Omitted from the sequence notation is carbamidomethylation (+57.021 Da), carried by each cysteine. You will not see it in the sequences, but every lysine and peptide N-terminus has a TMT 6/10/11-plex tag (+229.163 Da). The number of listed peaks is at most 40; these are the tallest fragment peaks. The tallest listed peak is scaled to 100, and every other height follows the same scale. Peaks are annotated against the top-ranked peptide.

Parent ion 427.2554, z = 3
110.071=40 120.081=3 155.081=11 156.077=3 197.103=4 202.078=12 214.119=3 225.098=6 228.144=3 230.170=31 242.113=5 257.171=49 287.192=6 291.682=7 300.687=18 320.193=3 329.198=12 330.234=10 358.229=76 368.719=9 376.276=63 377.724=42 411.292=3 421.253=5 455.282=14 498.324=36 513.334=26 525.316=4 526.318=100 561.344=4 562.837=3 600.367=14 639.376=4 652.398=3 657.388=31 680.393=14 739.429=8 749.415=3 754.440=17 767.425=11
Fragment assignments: 376.276 -> y1+ +K, 513.334 -> y2+ +H, 257.171 -> y2++, 600.367 -> y3+ +S, 300.687 -> y3++, 657.388 -> y4+ +G, 329.198 -> y4++, 754.440 -> y5+ +P, 377.724 -> y5++, 287.192 -> b1+ +G, 358.229 -> b2+ +A, 455.282 -> b3+ +P, 526.318 -> b4+ +A, 680.393 -> b6+ +PG, 767.425 -> b7+ +S, 291.682 -> y3-H2O++, 639.376 -> y4-H2O+, 320.193 -> y4-H2O++, 368.719 -> y5-H2O++, 749.415 -> b7-H2O+, 330.234 -> a2+, 498.324 -> a4+, 652.398 -> a6+, 739.429 -> a7+, 421.253 -> precursor-H2O+++, 155.081 -> internal PG, 197.103 -> internal SH-CO, 225.098 -> internal SH, 242.113 -> internal PGS, 110.071 -> imm. H, 230.170 -> tag ion
Possible identities:
#1 GAPAPGSHK: 99%
Precursor error: -0.5 ppm
Share of listed intensity explained: 94%
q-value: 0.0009
Termini: one end was not made by the enzyme
Stretches of unproven order: none

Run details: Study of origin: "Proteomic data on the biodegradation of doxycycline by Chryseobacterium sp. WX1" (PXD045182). Derived from Chryseobacterium sp. P567. Experimental condition: strain: WX1; material: cells; time: 24 h; medium: doxycycline degradation medium. The protease used was trypsin. Spectra from Orbitrap Exploris 480, fragmentation method HCD.